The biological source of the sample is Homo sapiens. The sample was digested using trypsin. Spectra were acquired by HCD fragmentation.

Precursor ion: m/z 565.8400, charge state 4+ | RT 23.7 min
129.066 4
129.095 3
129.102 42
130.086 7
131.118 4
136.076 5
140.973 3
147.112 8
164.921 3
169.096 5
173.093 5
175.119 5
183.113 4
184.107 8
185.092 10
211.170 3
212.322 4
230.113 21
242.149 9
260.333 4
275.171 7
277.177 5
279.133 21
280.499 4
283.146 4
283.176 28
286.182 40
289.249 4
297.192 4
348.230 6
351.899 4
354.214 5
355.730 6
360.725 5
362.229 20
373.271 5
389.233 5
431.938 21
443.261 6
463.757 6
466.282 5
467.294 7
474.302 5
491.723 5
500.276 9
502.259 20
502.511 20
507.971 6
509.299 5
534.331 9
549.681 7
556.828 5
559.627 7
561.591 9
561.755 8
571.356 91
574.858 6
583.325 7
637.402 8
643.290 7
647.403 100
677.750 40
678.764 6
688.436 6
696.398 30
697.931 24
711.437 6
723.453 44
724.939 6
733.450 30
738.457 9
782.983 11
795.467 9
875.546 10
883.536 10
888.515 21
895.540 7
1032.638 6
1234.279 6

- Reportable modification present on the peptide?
  No, there is none to report.

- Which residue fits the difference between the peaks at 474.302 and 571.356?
  gap=97.054; residue=proline (P); residue mass=97.053

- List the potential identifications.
  GATPGKALVATPGKKGAAIPAKGAK (fairly high, 90%)

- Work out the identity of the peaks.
  147.112 = y1, 275.171 = y3, 474.302 = y5, 571.356 = y6, 286.182 = y6++, 883.536 = y10, 647.403 = y14++, 431.938 = y14+++, 697.931 = y15++, 733.450 = y16++, 782.983 = y17++, 677.750 = y22+++, 711.437 = y23+++, 129.066 = b2, 230.113 = b3, 583.325 = b7, 696.398 = b8, 795.467 = b9, 129.102 = y1-H2O, 130.086 = y1-NH3, 738.457 = y8-NH3, 724.939 = y16-NH3++, 389.233 = b9-H2O++, 561.591 = precursor-NH3++++, 169.096 = int PA, 173.093 = int AT, 283.176 = int PGK, 297.192 = int PAK, 354.214 = int PGKA, 467.294 = int PGKAL

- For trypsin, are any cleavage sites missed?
  After K6, K14, K15 and K22; 4 in total.

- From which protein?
  Nucleolin (NCL, P19338), residues 111 to 135.

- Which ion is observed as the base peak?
  You are looking at y14++ at m/z 647.403, which corresponds to the last 14 residues (PGKKGAAIPAKGAK), charge 2+.